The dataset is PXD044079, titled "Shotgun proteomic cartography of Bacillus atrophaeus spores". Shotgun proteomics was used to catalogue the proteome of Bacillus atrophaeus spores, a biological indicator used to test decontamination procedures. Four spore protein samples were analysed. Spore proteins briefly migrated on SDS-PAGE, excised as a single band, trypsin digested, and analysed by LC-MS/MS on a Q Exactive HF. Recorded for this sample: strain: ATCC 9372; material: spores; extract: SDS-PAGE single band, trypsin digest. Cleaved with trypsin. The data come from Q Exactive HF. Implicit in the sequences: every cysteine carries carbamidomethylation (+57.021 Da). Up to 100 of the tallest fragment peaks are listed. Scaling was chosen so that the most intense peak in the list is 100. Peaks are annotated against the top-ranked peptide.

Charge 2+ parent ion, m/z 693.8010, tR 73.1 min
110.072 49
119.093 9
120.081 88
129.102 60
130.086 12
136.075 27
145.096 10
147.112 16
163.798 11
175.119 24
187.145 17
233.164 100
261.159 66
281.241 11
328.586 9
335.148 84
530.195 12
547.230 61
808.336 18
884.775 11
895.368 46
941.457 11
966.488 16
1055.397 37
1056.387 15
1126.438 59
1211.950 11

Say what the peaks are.
* 175.119 = y1+
* 335.148 = y2+
* 547.230 = y4+
* 808.336 = y6+
* 895.368 = y7+
* 1055.397 = y8+
* 1126.438 = y9+
* 261.159 = b2+
* 530.195 = y4-NH3+
* 233.164 = a2+
* 120.081 = imm(F)

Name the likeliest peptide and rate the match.
FLACSNFPDCR
Estimated probability: 99%

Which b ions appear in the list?
b2.

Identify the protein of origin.
DNA topoisomerase 1 (topA, A0ABM5LW71), residues 596 to 606.

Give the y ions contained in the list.
y1, y2, y4, y6, y7, y8 and y9.

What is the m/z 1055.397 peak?
Assignment for m/z 1055.397: y8+, i.e. the last 8 residues (CSNFPDCR), charge 1+.